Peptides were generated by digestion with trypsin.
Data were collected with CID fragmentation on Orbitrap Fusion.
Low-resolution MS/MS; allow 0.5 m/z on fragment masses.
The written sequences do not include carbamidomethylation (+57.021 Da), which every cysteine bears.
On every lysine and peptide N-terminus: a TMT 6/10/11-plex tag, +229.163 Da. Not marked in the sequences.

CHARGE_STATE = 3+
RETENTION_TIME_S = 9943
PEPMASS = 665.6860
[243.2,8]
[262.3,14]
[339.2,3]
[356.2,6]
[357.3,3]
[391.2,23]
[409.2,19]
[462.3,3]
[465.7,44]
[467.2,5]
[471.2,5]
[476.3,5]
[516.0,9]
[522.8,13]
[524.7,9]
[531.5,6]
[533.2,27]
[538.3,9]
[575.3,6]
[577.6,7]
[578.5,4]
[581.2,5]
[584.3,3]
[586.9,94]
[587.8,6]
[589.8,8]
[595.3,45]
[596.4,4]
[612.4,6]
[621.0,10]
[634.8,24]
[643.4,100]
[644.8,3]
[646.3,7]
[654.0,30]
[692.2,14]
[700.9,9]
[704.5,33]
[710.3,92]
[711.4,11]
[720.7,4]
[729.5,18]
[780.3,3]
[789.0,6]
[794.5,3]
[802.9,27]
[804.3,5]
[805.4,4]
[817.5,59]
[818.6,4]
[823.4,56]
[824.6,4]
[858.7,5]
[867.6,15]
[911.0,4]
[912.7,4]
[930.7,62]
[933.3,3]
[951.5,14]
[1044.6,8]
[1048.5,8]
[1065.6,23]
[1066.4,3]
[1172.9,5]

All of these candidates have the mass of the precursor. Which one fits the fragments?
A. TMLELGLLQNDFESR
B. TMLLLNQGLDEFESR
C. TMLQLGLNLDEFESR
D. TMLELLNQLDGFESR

D: TMLELLNQLDGFESR.

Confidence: very high
Peak labels: 262.3 [y2], 391.2 [y3], 409.2 [b5(2+)], 462.3 [b2], 476.3 [y8(2+)], 522.8 [b7(2+)], 524.7 [y9-NH3(2+) or y9-H2O(2+)], 533.2 [y9(2+)], 538.3 [y4], 575.3 [b3], 586.9 [b8(2+)], 589.8 [y10(2+)], 595.3 [y5], 596.4 [y5 13C], 643.4 [b9(2+)], 646.3 [y11(2+)], 692.2 [y6-H2O or b10-H2O(2+)], 700.9 [b10(2+)], 704.5 [b4], 710.3 [y6], 711.4 [y6 13C], 729.5 [b11(2+)], 802.9 [b12(2+)], 817.5 [b5], 818.6 [b5 13C], 823.4 [y7], 824.6 [y7 13C], 858.7 [b13-H2O(2+)], 867.6 [b13(2+)], 911.0 [b14(2+)], 912.7 [b6-H2O], 930.7 [b6], 951.5 [y8], 1044.6 [b7], 1048.5 [y9-NH3], 1065.6 [y9], 1066.4 [y9 13C]